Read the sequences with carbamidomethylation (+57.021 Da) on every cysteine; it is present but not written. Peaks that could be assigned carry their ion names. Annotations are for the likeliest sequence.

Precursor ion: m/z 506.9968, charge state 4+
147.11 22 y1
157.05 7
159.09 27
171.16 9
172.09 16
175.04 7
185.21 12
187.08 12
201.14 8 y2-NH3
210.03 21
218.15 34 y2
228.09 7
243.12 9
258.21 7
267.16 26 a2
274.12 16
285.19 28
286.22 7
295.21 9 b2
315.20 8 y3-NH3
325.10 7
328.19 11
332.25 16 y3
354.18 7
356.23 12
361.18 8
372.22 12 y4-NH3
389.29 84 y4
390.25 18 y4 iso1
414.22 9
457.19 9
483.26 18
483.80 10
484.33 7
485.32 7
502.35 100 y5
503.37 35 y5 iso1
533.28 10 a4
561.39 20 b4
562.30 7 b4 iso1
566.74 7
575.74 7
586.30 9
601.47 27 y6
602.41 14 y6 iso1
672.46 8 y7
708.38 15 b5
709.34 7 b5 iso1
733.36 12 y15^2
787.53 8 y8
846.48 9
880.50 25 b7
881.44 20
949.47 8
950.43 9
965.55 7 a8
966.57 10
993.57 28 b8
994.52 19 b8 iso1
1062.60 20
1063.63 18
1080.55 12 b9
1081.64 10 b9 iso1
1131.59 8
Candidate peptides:
1. FFEHFGDLSSADAVLGNAK, probability 99%
Modified residues: none | Elemental formula: C92H133N23O29 | Calculated monoisotopic mass: 2023.9640 Da | Explained intensity: 59% | Backbone bonds with an ion: 14 of 18 | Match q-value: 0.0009 | Neutral mass: 2023.958 Da | Stretches of unproven order: E3-H4, G6-D7, S10-A11

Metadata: Proteins were subjected to digestion with trypsin. Peptides were fragmented with HCD. Fragments were measured at unit resolution, so match them within 0.5 m/z.